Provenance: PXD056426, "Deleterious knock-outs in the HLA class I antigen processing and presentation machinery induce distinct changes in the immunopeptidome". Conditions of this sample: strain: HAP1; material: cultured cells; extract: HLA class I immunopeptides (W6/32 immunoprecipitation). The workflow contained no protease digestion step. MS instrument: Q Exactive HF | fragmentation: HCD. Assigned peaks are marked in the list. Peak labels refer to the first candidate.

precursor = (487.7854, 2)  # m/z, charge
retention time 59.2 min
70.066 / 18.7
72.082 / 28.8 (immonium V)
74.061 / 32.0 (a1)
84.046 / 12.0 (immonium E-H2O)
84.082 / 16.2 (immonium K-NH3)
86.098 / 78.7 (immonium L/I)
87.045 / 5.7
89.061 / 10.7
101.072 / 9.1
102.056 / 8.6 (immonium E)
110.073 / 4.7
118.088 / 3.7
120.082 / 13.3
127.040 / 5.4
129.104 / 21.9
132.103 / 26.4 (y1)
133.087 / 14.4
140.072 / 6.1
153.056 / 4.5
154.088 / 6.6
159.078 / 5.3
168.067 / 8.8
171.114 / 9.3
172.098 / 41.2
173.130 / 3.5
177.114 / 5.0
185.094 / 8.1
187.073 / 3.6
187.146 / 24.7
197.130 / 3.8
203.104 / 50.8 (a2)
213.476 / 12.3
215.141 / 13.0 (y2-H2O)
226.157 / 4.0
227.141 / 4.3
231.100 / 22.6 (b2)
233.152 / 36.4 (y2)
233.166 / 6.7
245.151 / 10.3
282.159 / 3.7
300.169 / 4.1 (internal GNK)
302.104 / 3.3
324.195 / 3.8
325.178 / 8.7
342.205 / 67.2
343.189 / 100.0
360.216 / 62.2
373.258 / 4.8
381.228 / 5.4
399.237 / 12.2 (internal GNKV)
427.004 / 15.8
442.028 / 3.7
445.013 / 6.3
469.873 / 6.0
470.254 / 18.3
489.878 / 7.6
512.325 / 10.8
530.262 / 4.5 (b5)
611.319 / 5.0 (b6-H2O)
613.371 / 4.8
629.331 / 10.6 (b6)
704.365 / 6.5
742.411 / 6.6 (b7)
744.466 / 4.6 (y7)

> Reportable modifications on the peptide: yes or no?
No.

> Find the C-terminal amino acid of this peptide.
Leucine or isoleucine, written L/I.

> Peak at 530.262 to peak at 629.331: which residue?
Gap of 99.069 observed, consistent with residue mass 99.068 for valine (V).

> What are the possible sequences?
1. TEGNKVITL (0.95)

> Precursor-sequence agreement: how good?
The theoretical value, m/z 487.7795, yields a relative error of +12.1 ppm.

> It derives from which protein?
Intermembrane lipid transfer protein VPS13C (VPS13C, Q709C8), residues 2533 to 2541.

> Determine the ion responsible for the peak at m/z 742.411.
Identity of m/z 742.411: b7 - the first 7 residues (TEGNKVI), charge 1+.

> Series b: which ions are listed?
b2, b5, b6 and b7.